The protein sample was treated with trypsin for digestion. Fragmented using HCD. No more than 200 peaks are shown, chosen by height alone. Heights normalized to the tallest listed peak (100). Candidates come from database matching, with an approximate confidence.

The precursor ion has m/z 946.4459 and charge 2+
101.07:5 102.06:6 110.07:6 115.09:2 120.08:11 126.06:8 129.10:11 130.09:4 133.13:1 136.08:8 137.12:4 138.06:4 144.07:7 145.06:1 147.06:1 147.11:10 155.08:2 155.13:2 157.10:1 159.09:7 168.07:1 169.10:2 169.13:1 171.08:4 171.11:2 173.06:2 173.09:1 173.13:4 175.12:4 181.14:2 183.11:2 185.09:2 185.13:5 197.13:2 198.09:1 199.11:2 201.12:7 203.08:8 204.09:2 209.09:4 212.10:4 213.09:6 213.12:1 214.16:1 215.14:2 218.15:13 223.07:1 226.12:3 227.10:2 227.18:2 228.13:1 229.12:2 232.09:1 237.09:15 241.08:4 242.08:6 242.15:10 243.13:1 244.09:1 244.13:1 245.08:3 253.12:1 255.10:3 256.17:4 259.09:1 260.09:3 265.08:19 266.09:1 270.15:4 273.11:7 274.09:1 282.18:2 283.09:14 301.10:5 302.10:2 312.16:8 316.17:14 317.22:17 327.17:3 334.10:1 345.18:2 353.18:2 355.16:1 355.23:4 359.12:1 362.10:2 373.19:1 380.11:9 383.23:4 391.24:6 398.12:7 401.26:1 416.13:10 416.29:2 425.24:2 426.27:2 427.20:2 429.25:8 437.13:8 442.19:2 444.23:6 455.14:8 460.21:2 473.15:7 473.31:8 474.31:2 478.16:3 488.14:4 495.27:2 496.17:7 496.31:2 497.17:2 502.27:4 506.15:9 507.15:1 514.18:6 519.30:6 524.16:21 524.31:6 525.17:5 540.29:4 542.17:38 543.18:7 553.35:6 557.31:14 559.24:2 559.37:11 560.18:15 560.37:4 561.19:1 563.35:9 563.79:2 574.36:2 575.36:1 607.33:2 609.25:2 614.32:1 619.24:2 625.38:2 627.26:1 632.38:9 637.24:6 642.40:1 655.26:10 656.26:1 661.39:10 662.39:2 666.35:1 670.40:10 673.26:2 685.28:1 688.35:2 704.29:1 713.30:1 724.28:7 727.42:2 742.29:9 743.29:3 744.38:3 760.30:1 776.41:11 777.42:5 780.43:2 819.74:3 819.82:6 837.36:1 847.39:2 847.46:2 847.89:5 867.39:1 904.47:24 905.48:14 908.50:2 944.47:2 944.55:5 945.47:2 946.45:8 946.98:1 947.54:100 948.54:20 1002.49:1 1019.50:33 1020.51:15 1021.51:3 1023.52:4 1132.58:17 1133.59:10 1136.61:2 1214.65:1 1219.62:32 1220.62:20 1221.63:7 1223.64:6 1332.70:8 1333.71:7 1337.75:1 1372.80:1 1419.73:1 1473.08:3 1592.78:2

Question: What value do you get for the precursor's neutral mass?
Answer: 1890.877 Da; that is (m/z − 1.00728) times 2.

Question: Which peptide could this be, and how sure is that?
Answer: (ac)-EEDGSLSLDGADSTGVVAK, almost certain, 99%

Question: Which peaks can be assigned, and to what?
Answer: 102.06: E immonium, 129.10: y(1)-H2O+, 130.09: y(1)-NH3+, 144.07: a(1)+, 145.06: internal GS, 147.11: y(1)+, 157.10: internal GV, 171.11: internal VA, 173.06: internal DG, 201.12: y(2)-NH3+, 218.15: y(2)+, 229.12: internal LD, 242.08: internal DGS-H2O, 244.09: internal DGA, 245.08: internal ED, 256.17: internal GVV, 260.09: internal DGS, 273.11: a(2)+, 283.09: b(2)-H2O+, 301.10: b(2)+, 302.10: internal EDG, 317.22: y(3)+, 345.18: internal GSLS, 359.12: internal DGAD, 398.12: b(3)-H2O+, 416.13: b(3)+, 416.29: y(4)+, 444.23: y(10)-NH3++, 455.14: b(4)-H2O+, 473.15: b(4)+, 473.31: y(5)+, 474.31: y(5)+ M+1, 542.17: b(5)-H2O+, 543.18: b(5)-H2O+ M+1, 560.18: b(5)+, 561.19: b(5)+ M+1, 574.36: y(6)+, 575.36: y(6)+ M+1, 655.26: b(6)-H2O+, 656.26: b(6)-H2O+ M+1, 661.39: y(7)+, 662.39: y(7)+ M+1, 673.26: b(6)+, 742.29: b(7)-H2O+, 743.29: b(7)-H2O+ M+1, 760.30: b(7)+, 776.41: y(8)+, 777.42: y(8)+ M+1, 847.46: y(9)+, 904.47: y(10)+, 905.48: y(10)+ M+1, 1019.50: y(11)+, 1020.51: y(11)+ M+1, 1021.51: y(11)+ M+2, 1132.58: y(12)+, 1133.59: y(12)+ M+1, 1219.62: y(13)+, 1220.62: y(13)+ M+1, 1221.63: y(13)+ M+2, 1332.70: y(14)+, 1333.71: y(14)+ M+1, 1419.73: y(15)+

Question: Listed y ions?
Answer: y1, y2, y3, y4, y5, y6, y7, y8, y9, y10, y11, y12, y13, y14 and y15.

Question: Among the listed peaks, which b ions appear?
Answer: b2, b3, b4, b5, b6 and b7.

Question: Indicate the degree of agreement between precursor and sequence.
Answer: Since the calculated m/z is 946.4420, the error works out to +4.1 ppm.

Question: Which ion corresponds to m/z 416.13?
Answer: m/z 416.13 represents b(3)+, namely the first 3 residues (EED), charge 1+.